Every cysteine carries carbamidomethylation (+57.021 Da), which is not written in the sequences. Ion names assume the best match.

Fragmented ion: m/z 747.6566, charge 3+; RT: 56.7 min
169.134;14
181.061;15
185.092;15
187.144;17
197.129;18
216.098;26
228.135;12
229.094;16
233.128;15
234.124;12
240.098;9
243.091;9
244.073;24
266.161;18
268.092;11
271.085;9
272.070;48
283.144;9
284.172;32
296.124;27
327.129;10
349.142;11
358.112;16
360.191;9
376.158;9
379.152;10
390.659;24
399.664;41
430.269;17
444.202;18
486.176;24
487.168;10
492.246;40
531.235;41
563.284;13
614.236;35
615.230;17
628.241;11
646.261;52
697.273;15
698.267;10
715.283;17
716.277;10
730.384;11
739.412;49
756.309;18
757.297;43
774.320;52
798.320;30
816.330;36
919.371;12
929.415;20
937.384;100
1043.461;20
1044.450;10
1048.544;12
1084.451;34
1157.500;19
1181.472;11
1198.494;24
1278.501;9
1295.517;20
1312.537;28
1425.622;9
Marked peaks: 284.172 y2, 444.202 y3, 531.235 y4, 646.261 y5, 774.320 y6, 937.384 y7, 1084.451 y8, 1198.494 y9, 1312.537 y10, 1425.622 y11, 715.283 b6, 816.330 b7, 929.415 b8, 1043.461 b9, 1157.500 b10, 266.161 y2-H2O, 756.309 y6-H2O, 757.297 y6-NH3, 379.152 y6-NH3^2, 919.371 y7-H2O, 1181.472 y9-NH3, 1295.517 y10-NH3, 271.085 b2-H2O, 272.070 b2-NH3, 486.176 b4-H2O, 614.236 b5-H2O, 697.273 b6-H2O, 798.320 b7-H2O, 185.092 int T(-18.01)T, 216.098 int SQ, 228.135 int LN, 229.094 int NN
Top hit: QCSQQT(-18.01)TLNNFYQDSCHK
Confidence: 0.65
Other contenders: QCSQQTT(-18.01)LNNFYQDSCHK (0.20)
The fragments leave the site open.

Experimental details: This sample is of Bombyx mori origin. The sample: material: whole animal; time: egg, freshly laid (white); stage: egg. Cleaved with trypsin. Note that the data were acquired on Orbitrap Exploris 480 with HCD fragmentation.